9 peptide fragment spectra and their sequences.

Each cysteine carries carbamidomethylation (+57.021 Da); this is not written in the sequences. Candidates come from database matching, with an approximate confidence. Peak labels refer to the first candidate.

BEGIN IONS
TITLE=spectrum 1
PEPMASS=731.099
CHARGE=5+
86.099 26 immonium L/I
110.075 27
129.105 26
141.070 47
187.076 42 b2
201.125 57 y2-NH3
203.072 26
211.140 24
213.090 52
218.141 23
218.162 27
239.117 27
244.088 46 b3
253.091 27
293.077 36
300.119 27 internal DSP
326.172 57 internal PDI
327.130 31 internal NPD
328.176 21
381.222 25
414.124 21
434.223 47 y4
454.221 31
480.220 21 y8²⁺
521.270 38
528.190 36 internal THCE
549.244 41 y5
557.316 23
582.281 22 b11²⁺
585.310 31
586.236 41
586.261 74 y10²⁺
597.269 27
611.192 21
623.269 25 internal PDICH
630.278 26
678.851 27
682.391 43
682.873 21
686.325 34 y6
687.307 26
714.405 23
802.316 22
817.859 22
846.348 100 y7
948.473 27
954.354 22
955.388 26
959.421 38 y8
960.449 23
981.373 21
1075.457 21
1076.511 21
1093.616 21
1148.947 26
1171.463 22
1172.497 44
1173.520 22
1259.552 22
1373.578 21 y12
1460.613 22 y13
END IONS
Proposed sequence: ADGENPDILTHCEHDSNSQASDSPDICHDSEAK [good]
Modified residues: only the fixed ones
Share of listed intensity explained: 40%

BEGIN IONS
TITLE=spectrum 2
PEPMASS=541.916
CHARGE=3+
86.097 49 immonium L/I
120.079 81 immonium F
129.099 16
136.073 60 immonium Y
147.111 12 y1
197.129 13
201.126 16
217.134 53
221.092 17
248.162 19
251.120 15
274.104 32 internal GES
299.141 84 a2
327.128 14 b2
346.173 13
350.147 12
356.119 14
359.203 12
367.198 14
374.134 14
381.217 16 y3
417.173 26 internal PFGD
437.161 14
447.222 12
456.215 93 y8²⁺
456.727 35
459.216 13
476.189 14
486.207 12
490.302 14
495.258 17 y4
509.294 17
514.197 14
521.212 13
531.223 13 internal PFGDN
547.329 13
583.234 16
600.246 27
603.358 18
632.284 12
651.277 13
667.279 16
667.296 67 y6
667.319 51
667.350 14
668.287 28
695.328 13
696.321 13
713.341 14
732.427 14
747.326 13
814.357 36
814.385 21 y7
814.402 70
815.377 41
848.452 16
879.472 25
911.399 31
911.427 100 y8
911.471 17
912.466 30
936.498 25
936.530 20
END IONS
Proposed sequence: YYGESLPFGDNSFK [firm]
Modified residues: none
Share of listed intensity explained: 41%

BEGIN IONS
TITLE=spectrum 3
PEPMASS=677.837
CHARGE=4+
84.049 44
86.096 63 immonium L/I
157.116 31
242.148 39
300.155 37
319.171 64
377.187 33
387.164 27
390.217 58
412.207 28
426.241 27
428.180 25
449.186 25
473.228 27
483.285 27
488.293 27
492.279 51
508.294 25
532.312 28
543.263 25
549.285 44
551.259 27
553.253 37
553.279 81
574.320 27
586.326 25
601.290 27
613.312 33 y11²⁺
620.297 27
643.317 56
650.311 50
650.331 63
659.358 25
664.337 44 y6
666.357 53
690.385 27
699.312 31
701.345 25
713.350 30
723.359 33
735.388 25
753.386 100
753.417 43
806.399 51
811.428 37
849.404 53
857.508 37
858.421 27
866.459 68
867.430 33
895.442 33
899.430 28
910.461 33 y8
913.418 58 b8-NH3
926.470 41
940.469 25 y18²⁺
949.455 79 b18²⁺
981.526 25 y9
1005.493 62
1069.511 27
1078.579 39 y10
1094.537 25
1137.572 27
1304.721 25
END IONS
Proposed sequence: EVRVEESTQVGGDPFPAVFGDFLGR [good]
Modified residues: none
Share of listed intensity explained: 16%

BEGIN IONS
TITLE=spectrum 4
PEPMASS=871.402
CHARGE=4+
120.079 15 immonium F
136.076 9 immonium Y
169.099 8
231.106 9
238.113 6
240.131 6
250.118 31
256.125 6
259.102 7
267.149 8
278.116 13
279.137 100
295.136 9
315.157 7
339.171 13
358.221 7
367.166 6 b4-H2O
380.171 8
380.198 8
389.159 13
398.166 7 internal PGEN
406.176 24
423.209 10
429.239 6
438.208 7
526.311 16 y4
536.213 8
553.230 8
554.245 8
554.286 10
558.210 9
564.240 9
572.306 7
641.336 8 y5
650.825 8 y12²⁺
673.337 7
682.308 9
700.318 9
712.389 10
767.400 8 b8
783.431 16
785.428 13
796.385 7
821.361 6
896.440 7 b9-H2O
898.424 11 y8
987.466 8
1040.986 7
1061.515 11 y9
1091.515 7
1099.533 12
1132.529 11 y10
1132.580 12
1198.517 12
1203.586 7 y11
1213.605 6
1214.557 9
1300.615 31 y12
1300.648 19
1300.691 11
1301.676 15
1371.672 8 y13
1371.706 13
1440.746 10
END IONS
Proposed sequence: (+42.01)-SAPSATPIFAPGENCSPAWGAAPAAYDAADTHLR [good]
Modified residues: acetylation on the N-terminus
Share of listed intensity explained: 22%

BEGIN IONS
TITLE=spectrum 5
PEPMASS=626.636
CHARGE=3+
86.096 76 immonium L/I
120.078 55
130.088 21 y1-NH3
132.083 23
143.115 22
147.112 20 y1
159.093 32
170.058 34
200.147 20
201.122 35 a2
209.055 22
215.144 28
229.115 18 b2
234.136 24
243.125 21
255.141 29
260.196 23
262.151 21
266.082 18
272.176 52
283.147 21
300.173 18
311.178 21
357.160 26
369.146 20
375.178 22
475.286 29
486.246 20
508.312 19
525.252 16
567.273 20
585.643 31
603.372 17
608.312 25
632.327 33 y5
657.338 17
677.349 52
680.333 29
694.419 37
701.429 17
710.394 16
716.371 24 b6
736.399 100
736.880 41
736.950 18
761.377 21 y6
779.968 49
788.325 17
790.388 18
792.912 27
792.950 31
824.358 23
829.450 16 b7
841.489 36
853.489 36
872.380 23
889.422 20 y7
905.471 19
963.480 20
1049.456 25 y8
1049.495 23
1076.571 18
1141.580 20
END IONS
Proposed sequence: EVLTCILCQEEQEVK [firm]
Modified residues: only the fixed ones
Share of listed intensity explained: 18%

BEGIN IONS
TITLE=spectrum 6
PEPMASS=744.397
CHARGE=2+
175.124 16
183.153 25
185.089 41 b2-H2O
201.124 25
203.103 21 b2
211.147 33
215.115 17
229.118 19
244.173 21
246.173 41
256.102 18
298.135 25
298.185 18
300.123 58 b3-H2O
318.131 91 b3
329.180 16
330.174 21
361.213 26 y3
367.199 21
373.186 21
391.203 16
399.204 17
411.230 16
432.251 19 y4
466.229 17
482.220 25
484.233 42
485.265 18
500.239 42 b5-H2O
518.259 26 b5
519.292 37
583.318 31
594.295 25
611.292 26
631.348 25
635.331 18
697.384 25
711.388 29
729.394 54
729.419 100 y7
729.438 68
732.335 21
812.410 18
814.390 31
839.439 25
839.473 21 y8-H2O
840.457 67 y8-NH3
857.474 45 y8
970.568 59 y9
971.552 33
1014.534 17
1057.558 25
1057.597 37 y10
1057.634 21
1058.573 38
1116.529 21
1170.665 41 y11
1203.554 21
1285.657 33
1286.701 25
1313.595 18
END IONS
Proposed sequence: TTDLSIQPLSADVK [firm]
Modified residues: none
Share of listed intensity explained: 37%

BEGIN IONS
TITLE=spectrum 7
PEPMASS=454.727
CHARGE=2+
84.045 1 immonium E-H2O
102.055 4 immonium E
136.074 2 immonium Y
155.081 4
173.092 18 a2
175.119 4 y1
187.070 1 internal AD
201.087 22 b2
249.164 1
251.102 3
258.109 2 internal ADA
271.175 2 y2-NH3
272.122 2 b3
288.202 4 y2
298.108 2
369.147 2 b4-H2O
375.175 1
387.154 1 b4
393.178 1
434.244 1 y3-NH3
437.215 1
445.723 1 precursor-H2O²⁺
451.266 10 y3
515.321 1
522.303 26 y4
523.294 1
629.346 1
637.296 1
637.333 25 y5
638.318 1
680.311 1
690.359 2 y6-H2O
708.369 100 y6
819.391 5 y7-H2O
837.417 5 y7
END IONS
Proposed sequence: AEADAYIR [firm]
Modified residues: none
Share of listed intensity explained: 92%

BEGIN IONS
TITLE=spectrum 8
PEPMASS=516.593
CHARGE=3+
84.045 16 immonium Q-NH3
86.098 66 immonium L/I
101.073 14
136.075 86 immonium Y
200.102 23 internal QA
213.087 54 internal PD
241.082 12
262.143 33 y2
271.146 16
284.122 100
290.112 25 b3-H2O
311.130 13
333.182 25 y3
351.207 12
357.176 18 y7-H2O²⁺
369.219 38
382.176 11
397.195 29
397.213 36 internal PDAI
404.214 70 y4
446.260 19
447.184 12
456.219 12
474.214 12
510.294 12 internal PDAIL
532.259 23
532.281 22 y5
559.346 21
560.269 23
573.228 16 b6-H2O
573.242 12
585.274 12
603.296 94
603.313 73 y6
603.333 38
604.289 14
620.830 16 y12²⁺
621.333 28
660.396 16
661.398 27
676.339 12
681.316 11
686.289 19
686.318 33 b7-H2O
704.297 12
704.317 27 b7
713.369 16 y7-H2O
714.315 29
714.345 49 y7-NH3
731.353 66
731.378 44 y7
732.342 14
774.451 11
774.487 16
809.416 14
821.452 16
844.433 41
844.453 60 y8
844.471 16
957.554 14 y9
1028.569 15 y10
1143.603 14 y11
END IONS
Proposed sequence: GSYPDAILQAQAADK [firm]
Modified residues: none
Share of listed intensity explained: 49%

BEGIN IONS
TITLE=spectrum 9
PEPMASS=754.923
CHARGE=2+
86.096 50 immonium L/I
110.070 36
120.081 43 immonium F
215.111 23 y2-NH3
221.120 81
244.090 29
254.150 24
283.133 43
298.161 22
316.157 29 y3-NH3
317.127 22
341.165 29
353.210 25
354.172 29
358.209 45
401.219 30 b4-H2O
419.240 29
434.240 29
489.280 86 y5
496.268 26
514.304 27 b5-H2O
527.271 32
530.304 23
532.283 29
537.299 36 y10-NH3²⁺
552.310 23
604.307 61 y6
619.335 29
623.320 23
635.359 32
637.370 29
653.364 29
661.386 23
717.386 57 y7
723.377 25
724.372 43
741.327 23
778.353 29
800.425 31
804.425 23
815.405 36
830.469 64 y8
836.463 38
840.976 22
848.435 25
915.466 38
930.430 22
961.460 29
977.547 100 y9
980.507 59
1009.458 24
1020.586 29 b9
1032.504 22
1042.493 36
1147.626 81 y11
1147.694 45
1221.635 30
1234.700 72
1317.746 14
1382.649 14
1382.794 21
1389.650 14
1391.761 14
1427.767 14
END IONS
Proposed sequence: TFIGIFLIDGVTGR [good]
Modified residues: none
Share of listed intensity explained: 32%

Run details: This one is from Homo sapiens. Deep one-shot shotgun proteome profiling of an adult human dermal fibroblast cell line using a two-meter monolithic silica C18 capillary column without prefractionation. Triplicate measurements were merged to build a customised protein database for a project on iPS cells. Enzymatic digestion was performed using trypsin. Instrument used: TripleTOF 5600.